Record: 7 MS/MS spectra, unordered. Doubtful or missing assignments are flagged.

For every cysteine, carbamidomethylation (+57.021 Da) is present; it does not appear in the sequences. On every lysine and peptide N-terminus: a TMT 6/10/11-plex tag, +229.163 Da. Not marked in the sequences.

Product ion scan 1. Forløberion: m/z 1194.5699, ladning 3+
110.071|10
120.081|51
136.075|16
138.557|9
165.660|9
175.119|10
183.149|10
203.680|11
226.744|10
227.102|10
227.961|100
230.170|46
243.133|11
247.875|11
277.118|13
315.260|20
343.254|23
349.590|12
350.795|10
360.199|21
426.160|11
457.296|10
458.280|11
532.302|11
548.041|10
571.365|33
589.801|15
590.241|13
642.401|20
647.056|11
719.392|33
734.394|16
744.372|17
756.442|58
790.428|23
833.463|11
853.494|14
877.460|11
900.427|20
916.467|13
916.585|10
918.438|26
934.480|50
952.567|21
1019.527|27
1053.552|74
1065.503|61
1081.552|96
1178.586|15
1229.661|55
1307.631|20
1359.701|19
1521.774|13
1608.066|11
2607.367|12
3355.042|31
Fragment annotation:
* 120.081 = Imm-F
* 136.075 = Imm-Y
* 175.119 = y1
* 230.170 = tag ion
* 360.199 = y3
* 458.280 = b2
* 734.394 = y6
* 744.372 = b5
* 833.463 = y7
* 900.427 = b7-18
* 918.438 = b7
* 1019.527 = y9
* 1065.503 = b8
* 1178.586 = b9
* 1229.661 = y11
* 1307.631 = b10
* 1521.774 = y13
Possible peptides:
* VEGNDSSFLEFEMTGSTYEPIGEVFLNGQR, probability 90%

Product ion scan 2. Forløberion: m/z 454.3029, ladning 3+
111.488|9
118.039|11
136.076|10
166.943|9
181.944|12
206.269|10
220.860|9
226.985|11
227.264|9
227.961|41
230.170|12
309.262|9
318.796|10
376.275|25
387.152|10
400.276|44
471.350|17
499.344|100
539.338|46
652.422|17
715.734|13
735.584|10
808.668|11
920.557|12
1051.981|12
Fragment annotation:
* 136.076 = Imm-Y
* 230.170 = tag ion
* 376.275 = y1
* 400.276 = b2
* 471.350 = a3
* 499.344 = b3
* 539.338 = y2
* 652.422 = y3
Possible peptides:
* GLVPLIYK, probability 98%

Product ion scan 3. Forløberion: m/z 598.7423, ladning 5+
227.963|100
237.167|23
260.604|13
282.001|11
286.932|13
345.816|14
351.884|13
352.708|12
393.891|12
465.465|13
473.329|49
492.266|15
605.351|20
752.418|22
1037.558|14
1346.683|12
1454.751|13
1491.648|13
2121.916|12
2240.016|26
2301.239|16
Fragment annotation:
* 237.167 = y2^2
* 473.329 = y2
* 492.266 = b2
* 605.351 = b3
* 752.418 = b4
Possible peptides:
* DFLFVSQDPVNQLLLGPAYGIPK, probability 60%

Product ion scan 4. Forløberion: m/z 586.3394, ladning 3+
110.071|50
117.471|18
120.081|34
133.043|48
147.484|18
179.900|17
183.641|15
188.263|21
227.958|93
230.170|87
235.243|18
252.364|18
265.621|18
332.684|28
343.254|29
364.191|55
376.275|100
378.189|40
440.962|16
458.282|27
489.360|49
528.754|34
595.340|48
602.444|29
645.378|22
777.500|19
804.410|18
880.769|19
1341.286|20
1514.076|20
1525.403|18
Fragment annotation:
* 110.071 = Imm-H
* 133.043 = Imm-C(cam)
* 230.170 = tag ion
* 343.254 = b1
* 376.275 = y1
* 378.189 = b4^2
* 458.282 = b2
* 489.360 = y2
* 528.754 = b7^2
* 595.340 = b3
* 602.444 = y3
Possible peptides:
* LDHCVSDVLIK, probability 99%

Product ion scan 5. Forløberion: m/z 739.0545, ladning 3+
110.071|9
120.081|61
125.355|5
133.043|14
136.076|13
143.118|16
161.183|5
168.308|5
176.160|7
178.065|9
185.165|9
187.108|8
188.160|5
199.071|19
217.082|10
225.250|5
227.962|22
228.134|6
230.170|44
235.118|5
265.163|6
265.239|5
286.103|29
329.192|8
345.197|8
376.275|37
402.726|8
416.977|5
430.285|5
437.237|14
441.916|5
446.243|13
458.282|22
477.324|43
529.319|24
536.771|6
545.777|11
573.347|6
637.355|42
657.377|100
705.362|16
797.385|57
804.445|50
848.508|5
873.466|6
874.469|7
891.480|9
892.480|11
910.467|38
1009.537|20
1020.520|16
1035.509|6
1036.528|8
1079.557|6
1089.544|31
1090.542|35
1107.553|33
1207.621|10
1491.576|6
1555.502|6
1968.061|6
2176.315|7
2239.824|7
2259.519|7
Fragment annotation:
* 120.081 = Imm-F
* 133.043 = Imm-C(cam)
* 187.108 = int(SV)
* 199.071 = int(SE-18)
* 217.082 = int(SE)
* 230.170 = tag ion
* 345.197 = b1
* 376.275 = y1
* 430.285 = a2
* 458.282 = b2
* 477.324 = y2
* 529.319 = b3
* 637.355 = y3
* 657.377 = b4
* 797.385 = y4
* 804.445 = b5
* 873.466 = b6-18
* 891.480 = b6
* 910.467 = y5
* 1009.537 = y6
* 1020.520 = b7
* 1079.557 = a8
* 1089.544 = b8-18
* 1090.542 = b8-18 M+1
* 1107.553 = b8
Possible peptides:
* DLAQFSESVVICCTK, probability 99%

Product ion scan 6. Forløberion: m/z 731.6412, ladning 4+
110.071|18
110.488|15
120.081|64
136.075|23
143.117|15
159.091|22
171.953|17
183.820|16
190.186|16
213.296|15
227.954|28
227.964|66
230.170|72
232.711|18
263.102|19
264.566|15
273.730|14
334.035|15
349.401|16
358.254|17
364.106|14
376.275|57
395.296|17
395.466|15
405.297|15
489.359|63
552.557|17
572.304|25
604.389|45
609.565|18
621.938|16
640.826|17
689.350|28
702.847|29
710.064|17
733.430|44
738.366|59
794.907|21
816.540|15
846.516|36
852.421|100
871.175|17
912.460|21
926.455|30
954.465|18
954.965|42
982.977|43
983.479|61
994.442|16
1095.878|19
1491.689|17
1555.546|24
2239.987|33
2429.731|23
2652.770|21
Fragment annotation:
* 120.081 = Imm-F
* 136.075 = Imm-Y
* 230.170 = tag ion
* 263.102 = int(DF)
* 376.275 = y1
* 489.359 = y2
* 572.304 = b5^2
* 604.389 = y3
* 702.847 = b7^2
* 733.430 = y4
* 738.366 = b8^2
* 794.907 = b9^2
* 846.516 = y5
* 852.421 = b10^2
* 954.465 = b12^2
* 982.977 = b13^2
* 983.479 = b13^2 M+1
Possible peptides:
* YYDKDTCALDFGGLIEDLK, probability 99%

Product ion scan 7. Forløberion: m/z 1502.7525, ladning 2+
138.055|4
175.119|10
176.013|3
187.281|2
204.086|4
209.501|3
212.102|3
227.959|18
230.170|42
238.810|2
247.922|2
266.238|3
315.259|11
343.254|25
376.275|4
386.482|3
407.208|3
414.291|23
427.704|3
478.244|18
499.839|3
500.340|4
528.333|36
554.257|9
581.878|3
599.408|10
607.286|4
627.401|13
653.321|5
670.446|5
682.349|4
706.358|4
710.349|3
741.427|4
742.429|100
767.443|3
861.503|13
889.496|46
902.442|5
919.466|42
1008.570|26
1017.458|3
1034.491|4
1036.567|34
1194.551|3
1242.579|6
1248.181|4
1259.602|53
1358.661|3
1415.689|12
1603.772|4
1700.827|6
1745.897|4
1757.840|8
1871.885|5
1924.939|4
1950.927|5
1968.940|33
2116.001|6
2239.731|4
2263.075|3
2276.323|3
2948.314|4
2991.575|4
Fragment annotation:
* 175.119 = y1
* 212.102 = int(PN)
* 230.170 = tag ion
* 315.259 = a1
* 343.254 = b1
* 407.208 = y3
* 414.291 = b2
* 478.244 = y4
* 500.340 = a3
* 528.333 = b3
* 554.257 = int(PNGPST)
* 599.408 = a4
* 607.286 = y5
* 627.401 = b4
* 706.358 = y6
* 742.429 = b5
* 861.503 = a6
* 889.496 = b6
* 902.442 = y8-17
* 919.466 = y8
* 1008.570 = a7
* 1017.458 = y9-17
* 1034.491 = y9
* 1036.567 = b7
* 1242.579 = y12-17
* 1259.602 = y12
* 1358.661 = y13
* 1415.689 = y14
* 1603.772 = y16
* 1700.827 = y17
* 1745.897 = b15
* 1757.840 = y18
* 1871.885 = y19
* 1950.927 = y20-18
* 1968.940 = y20
* 2116.001 = y21
* 2263.075 = y22
Possible peptides:
* LANVDFFPNGPSTGVPGADNVVEATMR, probability 99%

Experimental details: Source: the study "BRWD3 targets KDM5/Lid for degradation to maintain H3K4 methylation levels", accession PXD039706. Sample species: Drosophila melanogaster. Conditions of this sample: material: embryos; time: 18-24 h after egg laying; extract: anti-HA immunoprecipitation; mixed conditions: BRWD3-HA IP and Oregon-R control IP, 3 replicates each. For digestion, trypsin was used. Fragmentation was carried out by HCD, with Orbitrap Fusion as the instrument.